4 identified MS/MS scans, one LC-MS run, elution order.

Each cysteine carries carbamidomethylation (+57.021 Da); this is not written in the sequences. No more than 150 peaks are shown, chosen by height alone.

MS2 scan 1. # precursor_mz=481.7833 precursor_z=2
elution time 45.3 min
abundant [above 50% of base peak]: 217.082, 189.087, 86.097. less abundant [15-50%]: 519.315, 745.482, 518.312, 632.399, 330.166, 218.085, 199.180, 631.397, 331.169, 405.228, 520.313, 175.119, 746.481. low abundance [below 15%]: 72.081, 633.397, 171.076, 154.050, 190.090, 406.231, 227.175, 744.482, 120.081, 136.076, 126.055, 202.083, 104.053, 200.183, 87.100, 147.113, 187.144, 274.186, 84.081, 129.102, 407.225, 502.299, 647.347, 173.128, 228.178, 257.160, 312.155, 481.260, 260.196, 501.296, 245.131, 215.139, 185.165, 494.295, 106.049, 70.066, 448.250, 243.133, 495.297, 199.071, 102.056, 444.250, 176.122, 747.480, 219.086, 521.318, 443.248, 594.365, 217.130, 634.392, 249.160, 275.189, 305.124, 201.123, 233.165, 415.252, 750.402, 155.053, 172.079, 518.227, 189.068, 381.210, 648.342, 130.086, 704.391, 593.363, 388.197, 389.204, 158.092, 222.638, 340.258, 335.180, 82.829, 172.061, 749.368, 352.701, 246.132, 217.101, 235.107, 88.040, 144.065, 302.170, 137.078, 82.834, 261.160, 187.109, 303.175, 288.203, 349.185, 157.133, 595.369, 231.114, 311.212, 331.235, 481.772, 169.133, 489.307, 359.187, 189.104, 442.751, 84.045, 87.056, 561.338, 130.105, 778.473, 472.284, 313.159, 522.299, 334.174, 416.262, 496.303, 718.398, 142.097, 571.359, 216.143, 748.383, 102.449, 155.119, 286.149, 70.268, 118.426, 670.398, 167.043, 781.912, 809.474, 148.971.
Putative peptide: SELILMVR isolated at M+2 (secure)
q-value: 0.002
Organism: Psylliodes chrysocephalus
Residues whose order the peaks leave open: S1-E2
Assignments: 175.12 [y1]; 274.19 [y2]; 405.23 [y3]; 518.31 [y4]; 631.40 [y5]; 744.48 [y6]; 217.08 [b2]; 330.17 [b3]; 443.25 [b4]; 158.09 [y1-NH3]; 257.16 [y2-NH3]; 388.20 [y3-NH3]; 199.07 [b2-H2O]; 312.16 [b3-H2O]; 189.09 [a2]; 302.17 [a3]; 415.25 [a4]; 199.18 [int(LI-CO)]; 215.14 [int(EL-CO)]; 227.18 [int(LI)]; 231.11 [int(MV)]; 243.13 [int(EL)]; 245.13 [int(LM)]; 340.26 [int(LIL)]; 72.08 [V immonium]; 84.05 [E-H2O immonium]; 86.10 [L/I immonium]; 102.06 [E immonium]; 104.05 [M immonium]; 87.10 [L/I immonium isotope]; 176.12 [y1 isotope]; 190.09 [a2 isotope]; 200.18 [int(LI-CO) isotope]; 216.14 [int(EL-CO) isotope]; 218.09 [b2 isotope]; 228.18 [int(LI) isotope]; 246.13 [int(LM) isotope]; 275.19 [y2 isotope]; 313.16 [b3-H2O isotope]; 331.17 [b3 isotope]; 519.32 [y4 isotope]; 520.31 [y4 2nd isotope]; 521.32 [y4 3rd isotope]; 632.40 [y5 isotope]; 633.40 [y5 2nd isotope]; 745.48 [y6 isotope]; 746.48 [y6 2nd isotope]; 747.48 [y6 3rd isotope]

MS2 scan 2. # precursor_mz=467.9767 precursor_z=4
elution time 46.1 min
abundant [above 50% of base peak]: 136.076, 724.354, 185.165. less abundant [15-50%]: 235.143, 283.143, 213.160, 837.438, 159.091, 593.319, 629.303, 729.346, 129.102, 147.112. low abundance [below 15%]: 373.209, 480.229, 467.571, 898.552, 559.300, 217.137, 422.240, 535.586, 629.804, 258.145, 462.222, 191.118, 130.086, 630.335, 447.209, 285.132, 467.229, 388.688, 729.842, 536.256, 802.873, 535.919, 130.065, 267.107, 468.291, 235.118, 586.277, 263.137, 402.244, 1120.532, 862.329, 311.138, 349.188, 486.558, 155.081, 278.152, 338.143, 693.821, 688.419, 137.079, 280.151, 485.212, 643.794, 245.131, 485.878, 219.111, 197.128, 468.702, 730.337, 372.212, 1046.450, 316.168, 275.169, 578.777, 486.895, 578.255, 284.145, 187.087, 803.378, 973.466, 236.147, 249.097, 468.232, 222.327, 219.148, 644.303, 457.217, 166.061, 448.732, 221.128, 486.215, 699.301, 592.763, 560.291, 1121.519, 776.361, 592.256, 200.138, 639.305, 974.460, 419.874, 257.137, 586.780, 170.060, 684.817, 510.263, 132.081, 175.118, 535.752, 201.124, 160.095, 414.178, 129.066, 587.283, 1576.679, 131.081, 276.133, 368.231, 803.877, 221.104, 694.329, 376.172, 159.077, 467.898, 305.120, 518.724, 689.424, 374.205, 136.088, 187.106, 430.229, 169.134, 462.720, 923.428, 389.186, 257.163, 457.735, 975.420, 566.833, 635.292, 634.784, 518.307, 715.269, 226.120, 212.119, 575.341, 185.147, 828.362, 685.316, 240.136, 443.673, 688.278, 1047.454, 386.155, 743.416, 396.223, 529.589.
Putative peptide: VYFAEHFDDLAHFQK isolated at M+2 (secure)
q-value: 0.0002
Organism: Psylliodes chrysocephalus
Residues whose order the peaks leave open: V1-Y2
Assignments: 147.11 [y1]; 275.17 [y2]; 422.24 [y3]; 559.30 [y4]; 280.15 [y4 2+]; 187.11 [y4 3+]; 630.34 [y5]; 743.42 [y6]; 372.21 [y6 2+]; 973.47 [y8]; 1120.53 [y9]; 629.30 [y10 2+]; 419.87 [y10 3+]; 693.82 [y11 2+]; 729.35 [y12 2+]; 486.56 [y12 3+]; 802.87 [y13 2+]; 535.59 [y13 3+]; 263.14 [b2]; 129.10 [y1-H2O]; 130.09 [y1-NH3]; 258.15 [y2-NH3]; 684.82 [y11-H2O 2+]; 245.13 [b2-H2O]; 235.14 [a2]; 338.14 [int(AEH)]; 414.18 [int(EHF)]; 485.21 [int(FAEH)]; 136.08 [Y immonium]; 137.08 [Y immonium isotope]; 236.15 [a2 isotope]; 486.22 [int(FAEH) isotope]; 486.90 [y12 3+ isotope]; 535.92 [y13 3+ isotope]; 536.26 [y13 3+ 2nd isotope]; 629.80 [y10 2+ isotope]; 685.32 [y11-H2O 2+ isotope]; 729.84 [y12 2+ isotope]; 730.34 [y12 2+ 2nd isotope]; 803.38 [y13 2+ isotope]; 803.88 [y13 2+ 2nd isotope]; 974.46 [y8 isotope]

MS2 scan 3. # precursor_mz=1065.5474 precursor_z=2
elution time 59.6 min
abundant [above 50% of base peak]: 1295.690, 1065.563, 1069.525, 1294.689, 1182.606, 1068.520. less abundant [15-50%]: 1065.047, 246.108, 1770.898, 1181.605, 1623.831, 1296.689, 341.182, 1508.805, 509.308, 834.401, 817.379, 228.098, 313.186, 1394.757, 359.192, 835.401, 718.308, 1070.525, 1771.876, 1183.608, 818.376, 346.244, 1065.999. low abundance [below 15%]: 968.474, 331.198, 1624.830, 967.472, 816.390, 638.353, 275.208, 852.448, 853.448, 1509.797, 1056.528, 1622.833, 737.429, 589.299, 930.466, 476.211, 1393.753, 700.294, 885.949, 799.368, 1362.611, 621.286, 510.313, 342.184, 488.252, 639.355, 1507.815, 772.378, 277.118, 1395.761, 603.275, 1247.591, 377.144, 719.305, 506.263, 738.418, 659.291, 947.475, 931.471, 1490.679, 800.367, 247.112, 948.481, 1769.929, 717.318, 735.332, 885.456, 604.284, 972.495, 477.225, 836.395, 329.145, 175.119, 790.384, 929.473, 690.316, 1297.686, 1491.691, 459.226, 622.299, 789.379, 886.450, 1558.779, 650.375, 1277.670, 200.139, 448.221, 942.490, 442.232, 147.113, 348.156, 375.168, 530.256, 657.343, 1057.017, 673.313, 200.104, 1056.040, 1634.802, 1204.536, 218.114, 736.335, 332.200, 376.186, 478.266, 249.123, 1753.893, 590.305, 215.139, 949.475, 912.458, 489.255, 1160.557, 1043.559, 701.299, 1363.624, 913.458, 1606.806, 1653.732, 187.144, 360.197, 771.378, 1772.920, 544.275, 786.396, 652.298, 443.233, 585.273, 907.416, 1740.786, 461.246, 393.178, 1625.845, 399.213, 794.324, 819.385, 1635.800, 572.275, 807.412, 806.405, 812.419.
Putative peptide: SGTIFDNVLITDDVEYAKK isolated at M+2 (secure)
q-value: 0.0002
Organism: Psylliodes chrysocephalus
Residues whose order the peaks leave open: S1-T3
Assignments: 147.11 [y1]; 275.21 [y2]; 346.24 [y3]; 509.31 [y4]; 638.35 [y5]; 737.43 [y6]; 852.45 [y7]; 967.47 [y8]; 1068.52 [y9]; 1181.61 [y10]; 1294.69 [y11]; 1393.75 [y12]; 1507.82 [y13]; 1622.83 [y14]; 885.46 [y15 2+]; 246.11 [b3]; 359.19 [b4]; 506.26 [b5]; 621.29 [b6]; 735.33 [b7]; 834.40 [b8]; 947.48 [b9]; 1277.67 [y11-NH3]; 228.10 [b3-H2O]; 341.18 [b4-H2O]; 488.25 [b5-H2O]; 603.28 [b6-H2O]; 717.32 [b7-H2O]; 718.31 [b7-NH3]; 816.39 [b8-H2O]; 817.38 [b8-NH3]; 929.47 [b9-H2O]; 930.47 [b9-NH3]; 218.11 [a3]; 331.20 [a4]; 478.27 [a5]; 806.41 [a8]; 1056.04 [p-NH3 2+]; 187.14 [int(TI-CO)]; 200.14 [int(AK)]; 215.14 [int(TI)]; 329.15 [int(DNV)]; 376.19 [int(IFD)]; 377.14 [int(FDN)]; 442.23 [int(DNVL)]; 476.21 [int(FDNV)]; 247.11 [b3 isotope]; 332.20 [a4 isotope]; 342.18 [b4-H2O isotope]; 360.20 [b4 isotope]; 489.26 [b5-H2O isotope]; 510.31 [y4 isotope]; 604.28 [b6-H2O isotope]; 639.36 [y5 isotope]; 736.34 [b7 isotope]; 807.41 [a8 isotope]; 818.38 [b8-NH3 isotope]; 819.39 [b8-NH3 2nd isotope]; 835.40 [b8 isotope]; 853.45 [y7 isotope]; 931.47 [b9-NH3 isotope]; 948.48 [b9 isotope]; 968.47 [y8 isotope]; 1069.53 [y9 isotope]; 1070.53 [y9 2nd isotope]; 1182.61 [y10 isotope]; 1183.61 [y10 2nd isotope]; 1295.69 [y11 isotope]; 1296.69 [y11 2nd isotope]; 1297.69 [y11 3rd isotope]; 1394.76 [y12 isotope]; 1395.76 [y12 2nd isotope]; 1508.81 [y13 isotope]; 1509.80 [y13 2nd isotope]; 1623.83 [y14 isotope]; 1624.83 [y14 2nd isotope]; 1625.85 [y14 3rd isotope]

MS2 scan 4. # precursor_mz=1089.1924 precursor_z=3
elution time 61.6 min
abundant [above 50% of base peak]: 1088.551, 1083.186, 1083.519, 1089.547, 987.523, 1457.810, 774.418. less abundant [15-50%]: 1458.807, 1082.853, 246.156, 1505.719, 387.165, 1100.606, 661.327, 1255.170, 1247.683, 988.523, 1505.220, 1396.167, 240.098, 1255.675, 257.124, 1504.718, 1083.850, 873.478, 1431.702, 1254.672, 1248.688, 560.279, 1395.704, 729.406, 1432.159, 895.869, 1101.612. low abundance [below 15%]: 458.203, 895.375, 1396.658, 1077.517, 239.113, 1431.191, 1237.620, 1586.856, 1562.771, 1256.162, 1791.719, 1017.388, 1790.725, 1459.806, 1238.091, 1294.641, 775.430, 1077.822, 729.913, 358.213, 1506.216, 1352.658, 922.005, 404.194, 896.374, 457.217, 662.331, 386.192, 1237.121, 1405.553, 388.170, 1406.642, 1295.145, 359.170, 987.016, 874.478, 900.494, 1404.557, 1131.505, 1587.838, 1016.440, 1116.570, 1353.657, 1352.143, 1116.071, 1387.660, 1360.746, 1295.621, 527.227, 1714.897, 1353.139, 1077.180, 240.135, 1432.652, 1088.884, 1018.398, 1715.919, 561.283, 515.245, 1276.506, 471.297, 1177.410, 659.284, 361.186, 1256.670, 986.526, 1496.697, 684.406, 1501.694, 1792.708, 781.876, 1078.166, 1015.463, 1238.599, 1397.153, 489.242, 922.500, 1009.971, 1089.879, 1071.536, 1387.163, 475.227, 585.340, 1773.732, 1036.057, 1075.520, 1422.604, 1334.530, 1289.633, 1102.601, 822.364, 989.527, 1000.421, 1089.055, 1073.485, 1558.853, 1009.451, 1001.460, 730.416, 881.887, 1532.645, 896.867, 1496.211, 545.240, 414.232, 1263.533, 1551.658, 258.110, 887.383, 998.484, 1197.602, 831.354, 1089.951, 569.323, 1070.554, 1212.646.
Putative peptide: QQFASDDNQCVEKQEPLFINVITAQDAR isolated at M+1 (secure)
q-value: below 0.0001
Organism: Psylliodes chrysocephalus
Residues whose order the peaks leave open: N8-Q9, A27-R28
Assignments: 246.16 [y2]; 361.19 [y3]; 489.24 [y4]; 560.28 [y5]; 661.33 [y6]; 774.42 [y7]; 873.48 [y8]; 987.52 [y9]; 1100.61 [y10]; 1247.68 [y11]; 1360.75 [y12]; 1457.81 [y13]; 729.41 [y13 2+]; 1586.86 [y14]; 1714.90 [y15]; 922.01 [y16 2+]; 986.53 [y17 2+]; 1036.06 [y18 2+]; 1116.07 [y19 2+]; 1237.12 [y21 2+]; 1294.64 [y22 2+]; 1352.14 [y23 2+]; 1431.19 [y25 2+]; 1504.72 [y26 2+]; 257.12 [b2]; 404.19 [b3]; 475.23 [b4]; 1009.45 [b17 2+]; 1496.21 [y26-NH3 2+]; 239.11 [b2-H2O]; 240.10 [b2-NH3]; 387.17 [b3-NH3]; 457.22 [b4-H2O]; 458.20 [b4-NH3]; 545.24 [b5-NH3]; 659.28 [b6-H2O]; 1017.39 [b9-NH3]; 1177.41 [b10-NH3]; 1276.51 [b11-NH3]; 1404.56 [b12-H2O]; 1532.65 [b13-H2O]; 831.35 [b14-NH3 2+]; 1790.73 [b15-NH3]; 895.38 [b15-H2O 2+]; 1501.69 [b26-NH3 2+]; 1082.85 [p-H2O 3+]; 258.11 [int(QE)]; 358.21 [int(PLF)]; 414.23 [int(ITAQ)]; 471.30 [int(PLFI)]; 515.25 [int(EKQE)]; 585.34 [int(PLFIN)]; 684.41 [int(PLFINV)]; 388.17 [b3-NH3 isotope]; 561.28 [y5 isotope]; 662.33 [y6 isotope]; 729.91 [y13 2+ isotope]; 730.42 [y13 2+ 2nd isotope]; 874.48 [y8 isotope]; 895.87 [b15-H2O 2+ isotope]; 896.37 [b15-H2O 2+ 2nd isotope]; 922.50 [y16 2+ isotope]; 988.52 [y9 isotope]; 989.53 [y9 2nd isotope]; 1018.40 [b9-NH3 isotope]; 1083.19 [p-H2O 3+ isotope]; 1083.52 [p-H2O 3+ 2nd isotope]; 1083.85 [p-H2O 3+ 3rd isotope]; 1101.61 [y10 isotope]; 1116.57 [y19 2+ isotope]; 1237.62 [y21 2+ isotope]; 1248.69 [y11 isotope]; 1295.15 [y22 2+ isotope]; 1405.55 [b12-H2O isotope]; 1431.70 [y25 2+ isotope]; 1458.81 [y13 isotope]; 1459.81 [y13 2nd isotope]; 1505.22 [y26 2+ isotope]; 1505.72 [y26 2+ 2nd isotope]; 1506.22 [y26 2+ 3rd isotope]; 1791.72 [b15-NH3 isotope]; 1792.71 [b15-NH3 2nd isotope]

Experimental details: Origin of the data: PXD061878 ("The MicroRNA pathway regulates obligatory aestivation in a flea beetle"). The origin of the sample is Psylliodes chrysocephalus. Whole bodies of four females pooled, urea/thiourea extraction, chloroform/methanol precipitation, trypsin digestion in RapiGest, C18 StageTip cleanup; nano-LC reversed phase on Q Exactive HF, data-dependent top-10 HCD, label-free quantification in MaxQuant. The sample: material: whole body, adult females (pool of 4). The protease used was trypsin. The data were collected using HCD fragmentation.